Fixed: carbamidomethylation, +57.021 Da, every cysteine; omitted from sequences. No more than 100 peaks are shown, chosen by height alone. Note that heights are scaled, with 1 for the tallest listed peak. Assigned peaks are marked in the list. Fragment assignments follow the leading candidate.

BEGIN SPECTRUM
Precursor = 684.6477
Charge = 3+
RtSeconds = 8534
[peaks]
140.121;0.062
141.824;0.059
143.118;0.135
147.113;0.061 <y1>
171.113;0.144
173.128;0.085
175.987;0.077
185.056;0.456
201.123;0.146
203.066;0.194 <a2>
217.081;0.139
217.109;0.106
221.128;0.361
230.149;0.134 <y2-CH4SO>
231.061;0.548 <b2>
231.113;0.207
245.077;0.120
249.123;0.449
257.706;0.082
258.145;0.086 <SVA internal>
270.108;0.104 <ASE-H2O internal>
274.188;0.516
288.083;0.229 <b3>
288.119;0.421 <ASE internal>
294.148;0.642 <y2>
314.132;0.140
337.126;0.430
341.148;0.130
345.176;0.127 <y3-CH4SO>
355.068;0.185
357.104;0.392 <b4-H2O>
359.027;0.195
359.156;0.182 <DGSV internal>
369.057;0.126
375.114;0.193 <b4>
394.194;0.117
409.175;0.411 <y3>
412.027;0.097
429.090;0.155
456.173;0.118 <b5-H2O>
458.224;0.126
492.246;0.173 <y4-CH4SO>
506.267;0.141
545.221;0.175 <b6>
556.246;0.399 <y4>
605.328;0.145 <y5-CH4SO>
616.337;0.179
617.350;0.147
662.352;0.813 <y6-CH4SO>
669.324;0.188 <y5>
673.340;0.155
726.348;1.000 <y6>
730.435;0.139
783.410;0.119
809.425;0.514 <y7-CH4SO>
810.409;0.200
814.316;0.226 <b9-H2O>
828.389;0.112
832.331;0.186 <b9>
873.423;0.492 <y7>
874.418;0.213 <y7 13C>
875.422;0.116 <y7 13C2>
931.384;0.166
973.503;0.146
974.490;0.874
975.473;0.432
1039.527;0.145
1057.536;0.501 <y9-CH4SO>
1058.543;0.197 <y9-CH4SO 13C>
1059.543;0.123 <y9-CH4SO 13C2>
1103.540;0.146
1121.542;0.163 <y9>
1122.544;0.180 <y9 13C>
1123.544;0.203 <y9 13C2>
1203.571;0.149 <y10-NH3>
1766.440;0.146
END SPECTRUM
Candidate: DDGSVASEAVFTFGLFDM[+15.9949]K
Confidence in the match: 0.99
Not ruled out: nothing close
Elemental formula: C91H134N20O32S; Bond coverage: 13 of 18; Protein match: Thioesterase (B9G79_03845, A0A1Z3N5K9); Location: 98-116; Organism: Bdellovibrio bacteriovorus; Residues the ladder does not order: V5-A6, S7-A9, F11-T12

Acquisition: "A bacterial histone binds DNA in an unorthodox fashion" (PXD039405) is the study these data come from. The peptides come from proteins digested with trypsin. Ion dissociation was performed by HCD.